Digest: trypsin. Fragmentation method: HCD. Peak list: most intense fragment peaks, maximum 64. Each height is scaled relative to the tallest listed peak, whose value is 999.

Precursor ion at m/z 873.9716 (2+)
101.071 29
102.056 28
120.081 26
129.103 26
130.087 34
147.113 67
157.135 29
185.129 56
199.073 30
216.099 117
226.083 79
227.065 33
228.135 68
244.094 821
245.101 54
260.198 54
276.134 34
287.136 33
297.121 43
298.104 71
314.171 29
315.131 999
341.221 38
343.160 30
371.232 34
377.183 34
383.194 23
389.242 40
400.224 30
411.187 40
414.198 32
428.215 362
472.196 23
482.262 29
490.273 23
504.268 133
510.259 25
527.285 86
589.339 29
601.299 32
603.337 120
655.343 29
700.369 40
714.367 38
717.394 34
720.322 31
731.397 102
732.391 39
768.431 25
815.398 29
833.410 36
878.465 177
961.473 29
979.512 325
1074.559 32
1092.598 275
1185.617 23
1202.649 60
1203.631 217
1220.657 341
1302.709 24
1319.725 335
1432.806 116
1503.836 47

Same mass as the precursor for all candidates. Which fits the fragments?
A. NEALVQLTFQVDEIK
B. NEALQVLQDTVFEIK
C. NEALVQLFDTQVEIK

Candidate A, NEALVQLTFQVDEIK. Totals of matched b and y ions: 19 for A, 13 for B and 15 for C.

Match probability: 99%
Identified fragments:
mz,ion
101.071,immonium Q
102.056,immonium E
120.081,immonium F
129.103,y_1-18
130.087,y_1-17
147.113,y_1
157.135,internal-AL-28
185.129,internal-AL
216.099,a_2
226.083,b_2-18
227.065,b_2-17
228.135,internal-VQ
244.094,b_2
260.198,y_2
276.134,internal-FQ
287.136,a_3
297.121,b_3-18
298.104,b_3-17
314.171,internal-EAL
315.131,b_3
341.221,internal-LVQ
343.160,internal-QVD
371.232,y_3-18
377.183,internal-TFQ
389.242,y_3
400.224,a_4
411.187,b_4-17
428.215,b_4
504.268,y_4
510.259,b_5-17
527.285,b_5
603.337,y_5
655.343,b_6
714.367,y_6-17
731.397,y_6
768.431,b_7
878.465,y_7
979.512,y_8
1092.598,y_9
1202.649,y_10-18
1203.631,y_10-17
1220.657,y_10
1302.709,y_11-17
1319.725,y_11
1432.806,y_12
1503.836,y_13